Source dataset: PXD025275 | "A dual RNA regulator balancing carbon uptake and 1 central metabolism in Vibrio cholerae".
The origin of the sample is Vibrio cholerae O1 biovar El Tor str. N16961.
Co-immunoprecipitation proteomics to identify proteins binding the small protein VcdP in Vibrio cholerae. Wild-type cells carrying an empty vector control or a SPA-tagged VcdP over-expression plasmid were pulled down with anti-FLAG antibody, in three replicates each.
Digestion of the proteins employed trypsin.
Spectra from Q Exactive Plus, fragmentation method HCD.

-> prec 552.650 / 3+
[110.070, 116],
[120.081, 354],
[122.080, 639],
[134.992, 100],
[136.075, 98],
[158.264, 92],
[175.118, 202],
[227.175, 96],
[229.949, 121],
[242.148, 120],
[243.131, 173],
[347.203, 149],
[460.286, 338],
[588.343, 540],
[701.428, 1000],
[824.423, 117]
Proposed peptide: IEQLEQTILQLTAR (90%)
PTMs: none; Share of listed intensity explained: 62%; Protein match: KfrA N-terminal DNA-binding domain-containing protein (VC_0882, Q9KTM0); Organism: Vibrio cholerae; Observed mass: 1654.928 Da
Assignments:
175.118	y1
347.203	y3
460.286	y4
588.343	y5
701.428	y6
243.131	b2
227.175	int(IL)
242.148	int(QL)